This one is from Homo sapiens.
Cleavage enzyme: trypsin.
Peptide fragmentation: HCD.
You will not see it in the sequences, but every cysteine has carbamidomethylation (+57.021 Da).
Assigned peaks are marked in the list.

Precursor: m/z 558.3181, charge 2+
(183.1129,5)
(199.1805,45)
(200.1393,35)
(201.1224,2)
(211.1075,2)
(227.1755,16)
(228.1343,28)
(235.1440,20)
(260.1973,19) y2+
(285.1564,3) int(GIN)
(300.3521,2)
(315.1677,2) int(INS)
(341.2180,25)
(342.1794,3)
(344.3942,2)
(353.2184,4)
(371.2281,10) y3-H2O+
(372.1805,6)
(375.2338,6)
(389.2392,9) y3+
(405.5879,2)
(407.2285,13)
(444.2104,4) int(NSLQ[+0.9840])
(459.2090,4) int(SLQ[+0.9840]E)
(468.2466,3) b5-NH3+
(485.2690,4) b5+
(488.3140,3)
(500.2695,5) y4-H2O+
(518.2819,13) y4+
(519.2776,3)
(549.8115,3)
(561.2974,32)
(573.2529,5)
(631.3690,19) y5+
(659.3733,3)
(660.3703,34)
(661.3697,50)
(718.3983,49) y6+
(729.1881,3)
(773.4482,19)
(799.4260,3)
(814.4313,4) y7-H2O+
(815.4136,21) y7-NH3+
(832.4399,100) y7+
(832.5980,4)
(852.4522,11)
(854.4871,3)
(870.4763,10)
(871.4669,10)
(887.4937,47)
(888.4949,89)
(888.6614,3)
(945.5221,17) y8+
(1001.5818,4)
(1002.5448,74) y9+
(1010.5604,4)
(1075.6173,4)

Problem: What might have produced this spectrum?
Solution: LGINSLQ[+0.9840]ELK, 99%